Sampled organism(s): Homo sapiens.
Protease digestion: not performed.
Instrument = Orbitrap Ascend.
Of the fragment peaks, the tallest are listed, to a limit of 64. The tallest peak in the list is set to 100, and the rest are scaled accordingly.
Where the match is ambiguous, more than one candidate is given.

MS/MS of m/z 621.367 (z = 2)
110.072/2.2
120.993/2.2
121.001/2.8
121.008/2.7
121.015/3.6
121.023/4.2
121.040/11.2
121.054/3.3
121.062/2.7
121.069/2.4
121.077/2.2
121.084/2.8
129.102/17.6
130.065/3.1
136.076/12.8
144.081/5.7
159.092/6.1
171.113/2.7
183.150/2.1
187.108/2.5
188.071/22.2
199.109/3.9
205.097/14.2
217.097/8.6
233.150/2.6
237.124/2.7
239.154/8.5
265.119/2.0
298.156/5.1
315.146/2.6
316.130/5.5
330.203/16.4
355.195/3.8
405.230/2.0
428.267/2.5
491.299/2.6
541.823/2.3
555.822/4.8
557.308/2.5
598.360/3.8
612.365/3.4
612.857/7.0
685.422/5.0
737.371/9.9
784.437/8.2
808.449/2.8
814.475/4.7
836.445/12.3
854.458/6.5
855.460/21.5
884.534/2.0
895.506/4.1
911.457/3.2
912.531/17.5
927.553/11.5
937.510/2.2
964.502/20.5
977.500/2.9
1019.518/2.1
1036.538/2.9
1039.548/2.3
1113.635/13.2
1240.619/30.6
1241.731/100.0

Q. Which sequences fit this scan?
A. KWLEKNLPTL
How sure: firm, 99%
Runners-up: none

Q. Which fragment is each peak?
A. prec 1241.731; b7 912.531; y3 330.203; y9 1113.635; y8 927.553; prec-NH3(2+) 612.857; imm W 159.092; b2-NH3 298.156; y6 685.422; b9(2+) 555.822; y7 814.475; b7-NH3 895.506; prec-H2O(2+) 612.365; y2 233.150; b3 428.267; b4 557.308; a7 884.534

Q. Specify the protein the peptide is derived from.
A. Endoplasmic reticulum aminopeptidase 2 (ERAP2, Q6P179), residues 943 to 952.

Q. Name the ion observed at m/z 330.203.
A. The ion observed at m/z 330.203 is y3. It represents the last 3 residues (PTL), charge 1+.